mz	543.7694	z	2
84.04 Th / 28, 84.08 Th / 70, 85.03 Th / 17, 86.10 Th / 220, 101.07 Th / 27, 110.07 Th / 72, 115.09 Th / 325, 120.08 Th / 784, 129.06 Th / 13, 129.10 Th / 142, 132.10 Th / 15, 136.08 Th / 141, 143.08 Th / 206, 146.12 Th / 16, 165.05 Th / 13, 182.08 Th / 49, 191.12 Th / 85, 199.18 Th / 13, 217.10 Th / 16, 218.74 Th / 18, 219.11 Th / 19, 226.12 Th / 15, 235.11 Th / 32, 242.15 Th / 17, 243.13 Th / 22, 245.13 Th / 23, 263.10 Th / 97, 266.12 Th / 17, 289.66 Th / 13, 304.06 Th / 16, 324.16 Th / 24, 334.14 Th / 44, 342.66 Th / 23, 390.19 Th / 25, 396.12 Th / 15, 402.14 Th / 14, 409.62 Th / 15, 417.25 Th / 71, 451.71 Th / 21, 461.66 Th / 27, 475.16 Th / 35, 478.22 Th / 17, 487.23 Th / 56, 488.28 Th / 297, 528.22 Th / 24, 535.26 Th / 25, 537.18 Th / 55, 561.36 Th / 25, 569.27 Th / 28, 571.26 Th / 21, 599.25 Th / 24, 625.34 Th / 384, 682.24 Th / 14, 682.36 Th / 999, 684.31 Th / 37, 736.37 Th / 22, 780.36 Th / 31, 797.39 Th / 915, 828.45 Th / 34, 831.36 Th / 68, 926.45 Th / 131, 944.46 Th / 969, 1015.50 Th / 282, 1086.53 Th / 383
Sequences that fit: {"AAFDGHAREL": "almost certain"}
Modified residues: none
Calculated monoisotopic mass: 1085.5254 Da
Precursor mass error: -1.1 ppm
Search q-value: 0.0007
From protein: Inositol 1,4,5-trisphosphate receptor-interacting protein-like 2 (ITPRIPL2, Q3MIP1)
Residues: 482-491
Residues the ladder does not order: R8-E9
Labelled peaks: 682.36 [y6] | 944.46 [y8] | 797.39 [y7] | 120.08 [Imm-F] | 625.34 [y5] | 1086.53 [precursor] | 115.09 [a2] | 488.28 [y4] | 1015.50 [y9] | 86.10 [Imm-L/I] | 143.08 [b2] | 926.45 [y8-H2O] | 263.10 [internal FD] | 191.12 [internal AF-CO] | 110.07 [Imm-H] | 417.25 [y3] | 334.14 [internal AFD] | 235.11 [internal FD-CO] | 780.36 [y7-NH3] | 84.04 [Imm-E-H2O] | 390.19 [y7-H2O++] | 535.26 [precursor-NH3++] | 599.25 [b6] | 243.13 [y2-H2O] | 571.26 [a6] | 219.11 [internal AF] | 478.22 [b9++] | 132.10 [y1]

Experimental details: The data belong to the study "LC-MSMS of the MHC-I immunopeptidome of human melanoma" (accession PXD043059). Species: Homo sapiens. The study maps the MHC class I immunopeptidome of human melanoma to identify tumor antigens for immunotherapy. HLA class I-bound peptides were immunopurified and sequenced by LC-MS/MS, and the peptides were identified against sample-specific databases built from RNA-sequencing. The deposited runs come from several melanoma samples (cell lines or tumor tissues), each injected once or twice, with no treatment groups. Recorded for this sample: extract: MHC class I immunoprecipitated peptides. Undigested sample; no protease applied. The experiment used orbitrap as its mass spectrometer.